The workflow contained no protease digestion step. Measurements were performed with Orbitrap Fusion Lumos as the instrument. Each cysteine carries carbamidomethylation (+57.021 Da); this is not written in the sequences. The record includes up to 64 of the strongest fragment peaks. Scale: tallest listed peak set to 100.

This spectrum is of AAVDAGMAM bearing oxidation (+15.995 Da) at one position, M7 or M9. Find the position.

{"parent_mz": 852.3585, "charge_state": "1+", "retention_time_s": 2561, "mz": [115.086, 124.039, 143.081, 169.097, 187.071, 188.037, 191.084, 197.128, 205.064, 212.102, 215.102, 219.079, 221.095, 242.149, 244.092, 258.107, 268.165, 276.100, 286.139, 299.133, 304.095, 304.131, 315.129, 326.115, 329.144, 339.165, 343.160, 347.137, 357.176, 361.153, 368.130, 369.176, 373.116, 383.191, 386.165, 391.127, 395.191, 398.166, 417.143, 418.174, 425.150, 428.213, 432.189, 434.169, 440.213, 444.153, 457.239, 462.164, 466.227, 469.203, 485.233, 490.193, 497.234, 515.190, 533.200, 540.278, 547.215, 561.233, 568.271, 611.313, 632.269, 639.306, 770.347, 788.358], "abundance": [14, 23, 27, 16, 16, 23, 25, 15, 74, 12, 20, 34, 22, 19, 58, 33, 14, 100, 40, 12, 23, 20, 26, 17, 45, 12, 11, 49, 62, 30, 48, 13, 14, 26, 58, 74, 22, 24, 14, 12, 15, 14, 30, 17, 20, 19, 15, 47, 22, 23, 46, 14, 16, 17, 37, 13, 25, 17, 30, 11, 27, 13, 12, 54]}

Putting the modification on M7 matches y2 at 221.095 and b7 at 632.269; putting it on M9 does not. The modified site is M7, giving AAVDAGM[+15.9949]AM.

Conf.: near certain, 98%
Identified fragments:
221.095	y2
368.130	y3
425.150	y4
143.081	b2
242.149	b3
357.176	b4
428.213	b5
485.233	b6
632.269	b7
304.131	y3-CH4SO
361.153	y4-CH4SO
432.189	y5-CH4SO
547.215	y6-CH4SO
339.165	b4-H2O
568.271	b7-CH4SO
639.306	b8-CH4SO
115.086	a2
457.239	a6
788.358	precursor-CH4SO